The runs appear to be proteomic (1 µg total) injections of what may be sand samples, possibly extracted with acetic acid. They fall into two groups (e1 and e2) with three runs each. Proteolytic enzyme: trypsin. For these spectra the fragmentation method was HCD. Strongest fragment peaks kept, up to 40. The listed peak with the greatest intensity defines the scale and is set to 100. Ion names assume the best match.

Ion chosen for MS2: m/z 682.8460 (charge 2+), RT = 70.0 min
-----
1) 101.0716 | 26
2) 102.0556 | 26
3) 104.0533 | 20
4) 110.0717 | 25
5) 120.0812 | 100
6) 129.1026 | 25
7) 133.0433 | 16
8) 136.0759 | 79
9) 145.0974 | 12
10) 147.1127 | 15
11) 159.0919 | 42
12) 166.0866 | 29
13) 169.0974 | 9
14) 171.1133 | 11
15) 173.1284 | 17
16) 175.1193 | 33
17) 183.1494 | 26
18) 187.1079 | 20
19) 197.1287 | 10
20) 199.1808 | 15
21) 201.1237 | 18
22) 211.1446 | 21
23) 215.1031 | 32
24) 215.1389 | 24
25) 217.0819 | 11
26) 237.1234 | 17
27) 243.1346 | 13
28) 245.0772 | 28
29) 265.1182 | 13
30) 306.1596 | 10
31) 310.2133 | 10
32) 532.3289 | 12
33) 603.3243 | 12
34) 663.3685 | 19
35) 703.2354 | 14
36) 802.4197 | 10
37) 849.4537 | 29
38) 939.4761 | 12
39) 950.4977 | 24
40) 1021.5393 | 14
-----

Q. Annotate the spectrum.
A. 102.0556 Imm-E | 104.0533 Imm-M | 159.0919 Imm-W | 175.1193 y1 | 187.1079 a2 | 215.1031 b2 | 306.1596 y2 | 532.3289 y4 | 663.3685 y5 | 849.4537 y6 | 950.4977 y7 | 1021.5393 y8

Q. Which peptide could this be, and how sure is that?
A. VDEATWMLLMR
Est. probability: 0.90
Other possibilities: none close

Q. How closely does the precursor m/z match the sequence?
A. Calculated m/z 682.8387 implies an error of +10.7 ppm.